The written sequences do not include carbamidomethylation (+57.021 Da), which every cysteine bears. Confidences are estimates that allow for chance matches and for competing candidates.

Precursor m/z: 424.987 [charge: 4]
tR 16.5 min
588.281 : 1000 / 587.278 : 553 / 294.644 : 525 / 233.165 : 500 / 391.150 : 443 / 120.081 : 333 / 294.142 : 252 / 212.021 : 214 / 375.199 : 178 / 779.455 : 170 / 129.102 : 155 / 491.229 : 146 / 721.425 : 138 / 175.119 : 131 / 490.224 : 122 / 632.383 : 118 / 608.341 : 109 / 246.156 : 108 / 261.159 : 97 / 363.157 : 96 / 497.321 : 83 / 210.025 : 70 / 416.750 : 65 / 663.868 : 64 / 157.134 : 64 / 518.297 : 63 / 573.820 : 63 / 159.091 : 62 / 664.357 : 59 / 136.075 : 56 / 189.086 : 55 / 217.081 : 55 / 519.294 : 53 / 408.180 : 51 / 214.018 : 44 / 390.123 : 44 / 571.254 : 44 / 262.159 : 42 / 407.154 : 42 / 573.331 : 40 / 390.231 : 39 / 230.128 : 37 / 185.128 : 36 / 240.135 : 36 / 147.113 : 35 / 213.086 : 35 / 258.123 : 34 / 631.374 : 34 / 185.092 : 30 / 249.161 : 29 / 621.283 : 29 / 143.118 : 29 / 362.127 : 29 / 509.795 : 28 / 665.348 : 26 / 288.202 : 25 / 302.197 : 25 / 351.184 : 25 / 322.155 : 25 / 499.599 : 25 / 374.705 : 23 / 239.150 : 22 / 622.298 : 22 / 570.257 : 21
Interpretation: LSWFQQKPGQPPKR (fairly high, 90%)
Mods: none; Chemical formula: C79H121N23O19; Explained intensity: 13%; Neutral mass: 1695.919 Da; Order not fixed by the main ion series: L1-K7, P8-Q10, P11-K13
Matched peaks:
175.12,y1
497.32,y4
249.16,y4^2
779.46,y7
390.23,y7^2
509.80,y9-NH3^2
573.82,y10-NH3^2
120.08,Imm-F
159.09,Imm-W

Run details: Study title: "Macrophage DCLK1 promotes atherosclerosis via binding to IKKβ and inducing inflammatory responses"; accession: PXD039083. The sample was sourced from Homo sapiens. Experimental condition: strain: HEK293T; material: cell lysate immunoprecipitate; genotype: Flag-DCLK1 overexpression; extract: co-immunoprecipitation. The digestion used trypsin. MS instrument: Q Exactive Plus | fragmentation: HCD.